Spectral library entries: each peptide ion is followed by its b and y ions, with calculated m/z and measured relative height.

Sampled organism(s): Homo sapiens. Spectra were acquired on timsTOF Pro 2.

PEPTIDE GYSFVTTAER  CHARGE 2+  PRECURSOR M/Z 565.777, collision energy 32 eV
308.124|46.22 (b3)
476.246|54.74 (y4)
577.294|77.34 (y5)
676.362|46.22 (y6)
823.431|100.00 (y7)
910.463|56.59 (y8)

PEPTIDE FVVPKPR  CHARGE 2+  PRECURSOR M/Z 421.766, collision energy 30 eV
247.144|8.01 (b2)
272.172|11.13 (y2)
346.213|1.79 (b3)
400.267|4.12 (y3)
497.319|100.00 (y4)
596.388|41.28 (y5)
695.456|12.01 (y6)

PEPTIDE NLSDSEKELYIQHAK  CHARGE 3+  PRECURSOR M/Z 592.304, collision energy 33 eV
315.166|19.04 (b3)
355.209|58.98 (y3)
436.753|25.63 (y7++)
483.267|27.10 (y4)
517.225|26.73 (b5)
565.322|38.45 (y9++)
596.352|23.44 (y5)
673.359|25.27 (y11++)
730.873|22.34 (y12++)
759.415|41.38 (y6)
774.363|30.40 (b7)
774.389|100.00 (y13++)
779.381|34.42 (b13++)
814.899|19.04 (b14++)
830.931|20.14 (y14++)
872.499|54.59 (y7)
903.405|20.14 (b8)
1001.541|35.52 (y8)
1016.490|23.07 (b9)
1129.636|18.68 (y9)
1179.553|18.31 (b10)
1258.679|16.11 (y10)

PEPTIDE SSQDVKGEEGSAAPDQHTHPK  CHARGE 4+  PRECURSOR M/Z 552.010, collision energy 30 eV
480.238|77.88 (y8++)
515.757|73.44 (y9++)
517.225|51.32 (b5)
619.331|84.96 (y5)
623.302|100.00 (y12++)
672.307|89.40 (b14++)
687.823|77.88 (y13++)
747.390|56.64 (y6)
752.345|73.44 (y14++)
780.856|92.92 (y15++)
831.384|54.88 (b8)
862.417|73.44 (y7)
951.951|57.52 (y18++)
959.469|49.56 (y8)
1030.506|26.54 (y9)
1104.480|43.36 (b11)

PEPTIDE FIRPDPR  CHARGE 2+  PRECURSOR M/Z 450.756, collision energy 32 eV
272.172|34.20 (y2)
417.261|44.65 (b3)
484.251|5.01 (y4)
514.314|7.19 (b4)
629.341|100.00 (b5)

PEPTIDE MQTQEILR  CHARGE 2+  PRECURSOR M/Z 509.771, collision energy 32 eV
401.287|42.46 (y3)
530.330|33.11 (y4)
658.388|46.04 (y5)
731.339|22.30 (b6)
759.436|100.00 (y6)
887.495|63.33 (y7)

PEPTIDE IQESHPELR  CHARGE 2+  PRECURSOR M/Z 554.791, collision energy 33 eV
242.150|93.60 (b2)
288.203|87.26 (y2)
417.246|95.75 (y3)
458.225|70.21 (b4)
514.298|98.93 (y4)
595.283|84.03 (b5)
651.357|100.00 (y5)
738.389|98.93 (y6)
821.379|77.64 (b7)
867.432|90.43 (y7)
995.490|77.64 (y8)

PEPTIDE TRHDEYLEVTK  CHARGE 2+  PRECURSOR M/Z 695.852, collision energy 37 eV
510.242|95.07 (b4)
802.348|80.32 (b6)
881.461|100.00 (y7)
915.432|34.42 (b7)
1044.474|50.83 (b8)
1133.547|95.07 (y9)
1143.543|80.32 (b9)
1244.591|83.59 (b10)

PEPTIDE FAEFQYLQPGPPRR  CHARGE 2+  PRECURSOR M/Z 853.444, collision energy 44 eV
348.155|89.70 (b3)
495.224|100.00 (b4)
525.326|54.39 (y4)
679.400|75.00 (y6)
786.346|76.46 (b6)
920.542|82.37 (y8)
1083.606|77.93 (y9)

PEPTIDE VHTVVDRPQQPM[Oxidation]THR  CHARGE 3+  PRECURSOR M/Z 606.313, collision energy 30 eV
237.135|32.15 (b2)
338.182|50.00 (b3)
536.319|23.22 (b5)
641.310|69.63 (y10++)
690.844|50.88 (y11++)
740.378|100.00 (y12++)
785.372|46.44 (y6)
790.902|65.19 (y13++)

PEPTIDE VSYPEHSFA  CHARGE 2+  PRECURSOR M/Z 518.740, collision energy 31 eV
461.214|100.00 (y4)
590.257|54.98 (y5)
687.310|39.75 (y6)
850.373|33.11 (y7)
937.405|50.98 (y8)

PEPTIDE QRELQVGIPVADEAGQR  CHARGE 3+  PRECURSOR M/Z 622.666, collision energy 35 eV
328.180|60.30 (b5++)
360.199|29.15 (y3)
414.210|34.18 (b3)
431.236|25.63 (y4)
471.736|37.18 (y9++)
527.294|34.18 (b4)
528.278|23.62 (y10++)
556.788|51.27 (y11++)
560.279|34.18 (y5)
655.352|88.43 (b5)
675.306|57.28 (y6)
746.343|95.46 (y7)
754.421|27.64 (b6)
811.442|100.00 (b7)
845.411|56.30 (y8)
924.526|53.76 (b8)
942.464|86.43 (y9)